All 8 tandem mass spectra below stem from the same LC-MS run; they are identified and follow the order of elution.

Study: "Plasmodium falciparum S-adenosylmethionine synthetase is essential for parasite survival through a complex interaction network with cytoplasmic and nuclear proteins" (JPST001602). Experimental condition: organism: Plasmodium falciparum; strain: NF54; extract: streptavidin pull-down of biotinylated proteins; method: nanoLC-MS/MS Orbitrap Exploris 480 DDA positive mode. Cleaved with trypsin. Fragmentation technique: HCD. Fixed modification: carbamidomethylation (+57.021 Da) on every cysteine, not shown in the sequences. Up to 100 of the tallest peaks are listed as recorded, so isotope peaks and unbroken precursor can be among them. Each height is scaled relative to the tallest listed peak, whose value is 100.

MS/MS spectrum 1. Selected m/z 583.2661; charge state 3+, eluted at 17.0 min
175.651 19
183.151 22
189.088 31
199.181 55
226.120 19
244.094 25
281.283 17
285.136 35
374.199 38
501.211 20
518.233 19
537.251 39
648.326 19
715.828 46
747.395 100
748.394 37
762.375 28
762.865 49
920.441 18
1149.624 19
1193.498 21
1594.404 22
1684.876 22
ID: HFSEQEDQPISDTSK
How sure: 0.90
Alternatives: none close
Mods: none; Calculated mass: 1746.7697 Da; Precursor neutral mass: 1746.776 Da; Residues whose order the peaks leave open: H1-F2, S3-E4, Q5-Q8, P9-I10, S11-K15
Explained peaks: 537.251: y5, 747.395: y7, 374.199: y7++, 285.136: b2, 501.211: b4, 748.394: y7 isotope

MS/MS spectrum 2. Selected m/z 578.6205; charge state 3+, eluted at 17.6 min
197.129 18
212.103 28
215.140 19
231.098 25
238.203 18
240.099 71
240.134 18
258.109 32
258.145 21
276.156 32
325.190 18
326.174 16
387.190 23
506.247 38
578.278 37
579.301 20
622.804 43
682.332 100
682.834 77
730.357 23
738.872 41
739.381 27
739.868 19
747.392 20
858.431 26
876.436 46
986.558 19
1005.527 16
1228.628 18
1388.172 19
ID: EQITEEKEQITEEK
How sure: 0.90
Alternatives: none close
Mods: none; Calculated mass: 1732.8367 Da; Precursor neutral mass: 1732.840 Da; Residues whose order the peaks leave open: E1-Q2, T4-K7, Q9-I10, T11-E12, E13-K14
Explained peaks: 276.156: y2, 506.247: y4, 747.392: y6, 876.436: y7, 682.332: y11++, 738.872: y12++, 258.109: b2, 858.431: b7, 1228.628: b10, 258.145: y2-H2O, 387.190: y3-H2O, 730.357: y6-NH3, 622.804: y10-H2O++, 240.099: b2-H2O, 197.129: internal-IT-H2O, 215.140: internal-IT, 231.098: internal-TE, 682.834: y11++ isotope

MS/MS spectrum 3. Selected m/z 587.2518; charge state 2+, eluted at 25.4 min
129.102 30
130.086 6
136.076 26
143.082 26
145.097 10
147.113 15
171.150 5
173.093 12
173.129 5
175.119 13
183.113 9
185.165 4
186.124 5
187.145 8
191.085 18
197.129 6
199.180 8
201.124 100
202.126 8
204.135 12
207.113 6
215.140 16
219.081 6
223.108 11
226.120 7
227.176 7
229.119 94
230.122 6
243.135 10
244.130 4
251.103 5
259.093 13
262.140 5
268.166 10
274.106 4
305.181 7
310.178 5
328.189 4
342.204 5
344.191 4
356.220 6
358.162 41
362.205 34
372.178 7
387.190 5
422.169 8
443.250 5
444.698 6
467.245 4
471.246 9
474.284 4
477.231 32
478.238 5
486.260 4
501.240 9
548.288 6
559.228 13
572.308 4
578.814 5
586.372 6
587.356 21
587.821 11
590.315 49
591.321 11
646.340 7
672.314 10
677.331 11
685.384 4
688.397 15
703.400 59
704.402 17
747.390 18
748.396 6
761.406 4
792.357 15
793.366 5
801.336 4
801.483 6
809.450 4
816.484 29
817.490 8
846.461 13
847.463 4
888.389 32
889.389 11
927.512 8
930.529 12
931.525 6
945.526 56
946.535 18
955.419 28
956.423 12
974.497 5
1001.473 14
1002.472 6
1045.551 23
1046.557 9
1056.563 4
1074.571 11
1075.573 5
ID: SMYDEMIER
How sure: 0.90
Alternatives: none close
Mods: none; Calculated mass: 1172.4842 Da; Precursor neutral mass: 1172.489 Da; Residues whose order the peaks leave open: S1-M2, M6-E8
Explained peaks: 175.119: y1, 548.288: y4, 677.331: y5, 792.357: y6, 955.419: y7, 219.081: b2, 191.085: a2, 136.076: immonium Y, 793.366: y6 isotope, 956.423: y7 isotope
Probably mixed in: VEEIIIDGTGK/2 at m/z 587.32, with 147.113: y1, 204.135: y2, 229.119: b2, 305.181: y3, 358.162: b3, 362.205: y4, 471.246: b4, 477.231: y5, 590.315: y6, 703.400: y7, 816.484: y8, 945.526: y9, 1074.571: y10

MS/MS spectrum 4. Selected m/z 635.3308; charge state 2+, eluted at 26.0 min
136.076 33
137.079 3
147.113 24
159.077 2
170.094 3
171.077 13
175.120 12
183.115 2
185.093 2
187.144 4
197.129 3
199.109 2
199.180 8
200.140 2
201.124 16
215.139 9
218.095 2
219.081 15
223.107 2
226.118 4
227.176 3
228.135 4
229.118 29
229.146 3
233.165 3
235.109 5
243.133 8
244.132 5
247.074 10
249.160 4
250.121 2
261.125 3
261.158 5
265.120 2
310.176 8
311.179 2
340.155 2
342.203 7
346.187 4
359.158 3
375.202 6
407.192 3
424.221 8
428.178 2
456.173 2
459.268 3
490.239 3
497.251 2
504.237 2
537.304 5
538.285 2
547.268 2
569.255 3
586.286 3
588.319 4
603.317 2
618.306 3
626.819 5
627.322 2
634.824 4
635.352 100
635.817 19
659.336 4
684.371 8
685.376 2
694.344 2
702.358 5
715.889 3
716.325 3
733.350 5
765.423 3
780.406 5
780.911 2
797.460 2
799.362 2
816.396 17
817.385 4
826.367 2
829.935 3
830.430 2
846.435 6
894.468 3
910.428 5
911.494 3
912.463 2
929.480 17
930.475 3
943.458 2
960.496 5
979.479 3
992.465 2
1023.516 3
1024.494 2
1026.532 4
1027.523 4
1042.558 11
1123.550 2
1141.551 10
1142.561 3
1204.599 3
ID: KDDNIFLNYK
How sure: 0.99
Alternatives: none close
Mods: none; Calculated mass: 1268.6401 Da; Precursor neutral mass: 1268.647 Da; Residues whose order the peaks leave open: none
Explained peaks: 147.113: y1, 310.176: y2, 424.221: y3, 537.304: y4, 684.371: y5, 797.460: y6, 911.494: y7, 1026.532: y8, 1141.551: y9, 244.132: b2, 359.158: b3, 586.286: b5, 733.350: b6, 846.435: b7, 960.496: b8, 1123.550: b9, 407.192: y3-NH3, 894.468: y7-NH3, 226.118: b2-H2O, 456.173: b4-NH3, 569.255: b5-NH3, 716.325: b6-NH3, 943.458: b8-NH3, 626.819: prec-NH3++, 375.202: internal-NIF, 136.076: immonium Y, 137.079: immonium Y isotope, 311.179: y2 isotope, 627.322: prec-NH3++ isotope, 685.376: y5 isotope, 1142.561: y9 isotope
Probably mixed in: VEILNNELGNR/2 at m/z 635.84, with 175.120: y1, 229.118: b2, 342.203: b3, 459.268: y4, 702.358: y6, 816.396: y7, 929.480: y8, 1042.558: y9

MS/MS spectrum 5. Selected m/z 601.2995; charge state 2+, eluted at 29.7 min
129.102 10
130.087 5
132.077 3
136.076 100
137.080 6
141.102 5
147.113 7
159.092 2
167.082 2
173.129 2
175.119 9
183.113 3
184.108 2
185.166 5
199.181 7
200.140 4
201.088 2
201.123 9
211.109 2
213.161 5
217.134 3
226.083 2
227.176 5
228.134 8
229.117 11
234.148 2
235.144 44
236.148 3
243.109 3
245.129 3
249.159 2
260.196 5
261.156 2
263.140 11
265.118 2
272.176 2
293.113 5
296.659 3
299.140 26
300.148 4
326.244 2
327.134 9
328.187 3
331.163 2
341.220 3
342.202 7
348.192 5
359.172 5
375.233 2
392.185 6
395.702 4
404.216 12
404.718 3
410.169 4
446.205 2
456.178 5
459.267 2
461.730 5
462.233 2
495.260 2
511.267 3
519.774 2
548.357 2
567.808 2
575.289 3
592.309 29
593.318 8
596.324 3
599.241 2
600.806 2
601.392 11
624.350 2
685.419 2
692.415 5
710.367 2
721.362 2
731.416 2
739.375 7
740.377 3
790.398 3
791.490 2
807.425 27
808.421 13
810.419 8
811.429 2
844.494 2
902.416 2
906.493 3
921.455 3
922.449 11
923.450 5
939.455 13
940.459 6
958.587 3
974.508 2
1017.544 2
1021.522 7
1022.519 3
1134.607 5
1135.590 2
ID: YVEAFPFNSK
How sure: 0.99
Alternatives: none close
Mods: none; Calculated mass: 1200.5815 Da; Precursor neutral mass: 1200.584 Da; Residues whose order the peaks leave open: none
Explained peaks: 147.113: y1, 234.148: y2, 348.192: y3, 495.260: y4, 592.309: y5, 296.659: y5++, 739.375: y6, 810.419: y7, 939.455: y8, 519.774: y9++, 263.140: b2, 392.185: b3, 129.102: y1-H2O, 130.087: y1-NH3, 331.163: y3-NH3, 575.289: y5-NH3, 721.362: y6-H2O, 921.455: y8-H2O, 922.449: y8-NH3, 461.730: y8-NH3++, 1021.522: y9-NH3, 245.129: b2-H2O, 235.144: a2, 201.088: internal-EA, 201.123: internal-VE-CO, 211.109: internal-VE-H2O, 229.117: internal-VE, 359.172: internal-PFN, 446.205: internal-PFNS, 136.076: immonium Y, 137.080: immonium Y isotope, 236.148: a2 isotope, 462.233: y8-NH3++ isotope, 593.318: y5 isotope, 740.377: y6 isotope, 811.429: y7 isotope, 923.450: y8-NH3 isotope, 940.459: y8 isotope, 1022.519: y9-NH3 isotope
Probably mixed in: YYEVILVDPNHNAVR/3 at m/z 601.31, with 175.119: y1, 327.134: b2, 456.178: b3, 459.267: y4, 596.324: y5, 710.367: y6, 807.425: y7, 1134.607: y10

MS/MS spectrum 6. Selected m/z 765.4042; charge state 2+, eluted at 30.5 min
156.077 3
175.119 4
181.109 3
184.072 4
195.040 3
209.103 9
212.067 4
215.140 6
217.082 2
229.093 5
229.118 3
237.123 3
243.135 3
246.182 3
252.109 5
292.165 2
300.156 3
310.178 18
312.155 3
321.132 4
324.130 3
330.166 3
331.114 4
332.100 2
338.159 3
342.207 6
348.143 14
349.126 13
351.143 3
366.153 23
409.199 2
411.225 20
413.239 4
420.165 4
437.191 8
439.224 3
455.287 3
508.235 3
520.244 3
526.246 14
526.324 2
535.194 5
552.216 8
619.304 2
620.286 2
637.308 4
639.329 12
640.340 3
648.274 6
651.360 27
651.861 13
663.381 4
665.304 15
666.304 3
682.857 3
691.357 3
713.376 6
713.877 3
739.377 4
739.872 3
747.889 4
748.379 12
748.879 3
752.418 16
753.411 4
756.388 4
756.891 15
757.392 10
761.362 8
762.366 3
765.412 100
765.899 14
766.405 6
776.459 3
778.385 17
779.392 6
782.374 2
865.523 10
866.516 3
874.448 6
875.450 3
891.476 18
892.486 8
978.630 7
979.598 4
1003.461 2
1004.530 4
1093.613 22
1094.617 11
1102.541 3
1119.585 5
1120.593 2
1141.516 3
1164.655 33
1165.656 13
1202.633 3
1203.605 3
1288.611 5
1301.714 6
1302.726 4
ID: NNHADLILLDTYK
How sure: 0.99
Alternatives: none close
Mods: none; Calculated mass: 1528.7886 Da; Precursor neutral mass: 1528.794 Da; Residues whose order the peaks leave open: Y12-K13
Explained peaks: 310.178: y2, 411.225: y3, 526.246: y4, 639.329: y5, 752.418: y6, 1093.613: y9, 1164.655: y10, 1301.714: y11, 651.360: y11++, 229.093: b2, 366.153: b3, 437.191: b4, 552.216: b5, 665.304: b6, 778.385: b7, 891.476: b8, 1119.585: b10, 292.165: y2-H2O, 508.235: y4-H2O, 212.067: b2-NH3, 348.143: b3-H2O, 349.126: b3-NH3, 420.165: b4-NH3, 535.194: b5-NH3, 648.274: b6-NH3, 761.362: b7-NH3, 874.448: b8-NH3, 1102.541: b10-NH3, 1202.633: b11-H2O, 1203.605: b11-NH3, 338.159: a3, 637.308: a6, 756.388: prec-H2O++, 756.891: prec-NH3++, 181.109: internal-HA-CO, 209.103: internal-HA, 217.082: internal-DT, 229.118: internal-DL, 252.109: internal-NH, 300.156: internal-ADL, 312.155: internal-LDT-H2O, 324.130: internal-HAD, 330.166: internal-LDT, 413.239: internal-ADLI, 455.287: internal-DLIL, 651.861: y11++ isotope, 666.304: b6 isotope, 757.392: prec-NH3++ isotope, 762.366: b7-NH3 isotope, 779.392: b7 isotope, 875.450: b8-NH3 isotope, 892.486: b8 isotope, 1094.617: y9 isotope, 1120.593: b10 isotope, 1165.656: y10 isotope, 1302.726: y11 isotope

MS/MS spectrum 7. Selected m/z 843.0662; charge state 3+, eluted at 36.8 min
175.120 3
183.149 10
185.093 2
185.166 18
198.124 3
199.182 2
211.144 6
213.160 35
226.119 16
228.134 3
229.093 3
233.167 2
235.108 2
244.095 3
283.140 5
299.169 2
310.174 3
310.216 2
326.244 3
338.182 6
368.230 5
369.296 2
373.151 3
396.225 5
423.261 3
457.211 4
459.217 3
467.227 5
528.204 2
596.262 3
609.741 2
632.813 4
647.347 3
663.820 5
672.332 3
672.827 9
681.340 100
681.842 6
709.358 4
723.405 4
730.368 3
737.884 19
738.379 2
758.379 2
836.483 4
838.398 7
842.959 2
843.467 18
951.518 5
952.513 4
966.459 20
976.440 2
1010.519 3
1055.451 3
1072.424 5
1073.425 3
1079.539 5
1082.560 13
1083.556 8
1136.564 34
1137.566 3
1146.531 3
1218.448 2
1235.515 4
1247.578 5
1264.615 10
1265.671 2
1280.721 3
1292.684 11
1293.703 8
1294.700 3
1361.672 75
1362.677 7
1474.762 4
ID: NNDENNKNEYPIMDLSNVLYK
How sure: 0.90
Alternatives: none close
Mods: none; Calculated mass: 2526.1697 Da; Precursor neutral mass: 2526.177 Da; Residues whose order the peaks leave open: D3-E9, P11-I12, S16-V18, Y20-K21
Explained peaks: 310.174: y2, 423.261: y3, 723.405: y6, 836.483: y7, 951.518: y8, 1082.560: y9, 1292.684: y11, 229.093: b2, 1072.424: b9, 1235.515: b10, 528.204: b9-NH3++, 1218.448: b10-NH3, 609.741: b10-NH3++, 952.513: y8 isotope, 1073.425: b9 isotope, 1083.556: y9 isotope
Probably mixed in: VLLPQGIQELEEYR/2 at m/z 843.96, with 175.120: y1, 213.160: b2, 326.244: b3, 338.182: y2, 467.227: y3, 838.398: y6, 966.459: y7, 1079.539: y8, 1136.564: y9, 1264.615: y10, 1361.672: y11, 1474.762: y12

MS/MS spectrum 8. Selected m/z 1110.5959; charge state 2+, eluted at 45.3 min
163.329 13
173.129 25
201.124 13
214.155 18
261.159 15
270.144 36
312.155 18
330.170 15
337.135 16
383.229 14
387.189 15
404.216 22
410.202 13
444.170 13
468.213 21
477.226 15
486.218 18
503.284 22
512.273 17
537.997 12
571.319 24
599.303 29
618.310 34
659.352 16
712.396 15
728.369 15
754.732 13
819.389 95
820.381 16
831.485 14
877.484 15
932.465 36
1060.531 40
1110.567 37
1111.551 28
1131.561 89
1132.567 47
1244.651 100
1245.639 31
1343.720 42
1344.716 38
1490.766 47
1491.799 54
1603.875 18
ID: LSSISELFVIAQISNDVQEK
How sure: 0.99
Alternatives: none close
Mods: none; Calculated mass: 2219.1685 Da; Precursor neutral mass: 2219.177 Da; Residues whose order the peaks leave open: L1-S2, S3-E6, L7-F8, S14-N15, Q18-K20
Explained peaks: 404.216: y3, 503.284: y4, 618.310: y5, 819.389: y7, 932.465: y8, 1060.531: y9, 1131.561: y10, 1244.651: y11, 1343.720: y12, 1603.875: y14, 201.124: b2, 387.189: y3-NH3, 270.144: b3-H2O, 383.229: b4-H2O, 599.303: b6-H2O, 712.396: b7-H2O, 173.129: a2, 261.159: internal-LF, 312.155: internal-ISE-H2O, 330.170: internal-ISE, 1132.567: y10 isotope, 1344.716: y12 isotope